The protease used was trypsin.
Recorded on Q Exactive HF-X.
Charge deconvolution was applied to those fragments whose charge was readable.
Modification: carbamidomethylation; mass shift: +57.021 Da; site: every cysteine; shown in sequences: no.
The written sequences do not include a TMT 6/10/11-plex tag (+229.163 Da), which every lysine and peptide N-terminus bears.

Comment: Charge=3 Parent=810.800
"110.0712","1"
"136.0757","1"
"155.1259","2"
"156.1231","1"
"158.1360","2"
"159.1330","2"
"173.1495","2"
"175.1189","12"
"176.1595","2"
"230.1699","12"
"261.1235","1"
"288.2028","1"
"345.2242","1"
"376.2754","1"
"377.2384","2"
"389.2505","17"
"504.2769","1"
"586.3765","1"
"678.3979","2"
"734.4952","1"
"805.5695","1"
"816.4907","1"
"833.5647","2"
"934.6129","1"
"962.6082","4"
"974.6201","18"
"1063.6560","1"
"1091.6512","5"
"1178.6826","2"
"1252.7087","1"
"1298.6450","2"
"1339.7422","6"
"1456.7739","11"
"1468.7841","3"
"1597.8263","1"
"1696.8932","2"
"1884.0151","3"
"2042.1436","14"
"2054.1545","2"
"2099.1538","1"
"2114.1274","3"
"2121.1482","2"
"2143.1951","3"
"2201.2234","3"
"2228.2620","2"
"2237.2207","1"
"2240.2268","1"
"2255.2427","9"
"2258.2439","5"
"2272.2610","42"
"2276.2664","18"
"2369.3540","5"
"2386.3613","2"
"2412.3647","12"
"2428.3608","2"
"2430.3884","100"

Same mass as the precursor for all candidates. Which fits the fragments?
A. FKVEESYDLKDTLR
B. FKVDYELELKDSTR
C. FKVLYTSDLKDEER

It's A: FKVEESYDLKDTLR.

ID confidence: near certain
Fragment ions: {"imm Y": 136.0757, "y1": 175.1189, "tag ion": 230.1699, "y2": 288.2028, "b1": 377.2384, "y3": 389.2505, "y4": 504.2769, "int(KVE)": 586.3765, "b2": 734.4952, "a3": 805.5695, "b3": 833.5647, "a4": 934.6129, "b4": 962.6082, "y6": 974.6201, "a5": 1063.6560, "b5": 1091.6512, "b6": 1178.6826, "y8": 1252.7087, "y9": 1339.7422, "b8": 1456.7739, "y10": 1468.7841, "y11": 1597.8263, "y12": 1696.8932, "b11": 2042.1436, "y13": 2054.1545, "b12": 2143.1951, "precursor": 2430.3884}